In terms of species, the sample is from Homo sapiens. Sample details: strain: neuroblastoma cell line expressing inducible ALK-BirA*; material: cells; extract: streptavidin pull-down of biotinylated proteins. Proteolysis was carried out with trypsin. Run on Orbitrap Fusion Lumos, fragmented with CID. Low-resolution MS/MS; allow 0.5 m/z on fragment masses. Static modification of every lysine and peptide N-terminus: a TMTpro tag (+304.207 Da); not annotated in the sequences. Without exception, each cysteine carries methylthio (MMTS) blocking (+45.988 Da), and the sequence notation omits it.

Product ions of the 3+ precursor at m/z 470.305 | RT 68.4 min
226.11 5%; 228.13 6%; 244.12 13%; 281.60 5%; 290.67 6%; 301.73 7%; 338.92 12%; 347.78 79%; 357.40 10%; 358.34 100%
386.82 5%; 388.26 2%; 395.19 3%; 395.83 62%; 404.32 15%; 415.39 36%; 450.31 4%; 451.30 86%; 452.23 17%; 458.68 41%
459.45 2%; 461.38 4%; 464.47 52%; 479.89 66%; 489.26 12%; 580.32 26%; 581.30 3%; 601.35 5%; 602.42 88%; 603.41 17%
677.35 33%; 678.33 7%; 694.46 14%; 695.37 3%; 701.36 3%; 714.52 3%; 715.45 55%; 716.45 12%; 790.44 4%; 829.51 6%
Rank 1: LALLNEK 0.99
Calculated mass: 1407.8946 Da
Intensity explained: 80%
Taxon: Homo sapiens
Residues the ladder does not order: L1-A2
Ion assignments:
226.11 5% <y1++>; 228.13 6% <unassigned>; 244.12 13% <unassigned>; 281.60 5% <unassigned>; 290.67 6% <y2++>; 301.73 7% <unassigned>; 338.92 12% <unassigned>; 347.78 79% <y3++>; 357.40 10% <unassigned>; 358.34 100% <b4++>
386.82 5% <unassigned>; 388.26 2% <unassigned>; 395.19 3% <y4-H2O++>; 395.83 62% <unassigned>; 404.32 15% <y4++>; 415.39 36% <b5++>; 450.31 4% <unassigned>; 451.30 86% <y1+>; 452.23 17% <y1+ M+1>; 458.68 41% <unassigned>
459.45 2% <unassigned>; 461.38 4% <unassigned>; 464.47 52% <precursor-H2O+++>; 479.89 66% <b6++>; 489.26 12% <b2+>; 580.32 26% <y2+>; 581.30 3% <y2+ M+1>; 601.35 5% <unassigned>; 602.42 88% <b3+>; 603.41 17% <b3+ M+1>
677.35 33% <y3-NH3+>; 678.33 7% <y3-NH3+ M+1>; 694.46 14% <y3+>; 695.37 3% <y3+ M+1>; 701.36 3% <unassigned>; 714.52 3% <unassigned>; 715.45 55% <b4+>; 716.45 12% <b4+ M+1>; 790.44 4% <y4-NH3+>; 829.51 6% <b5+>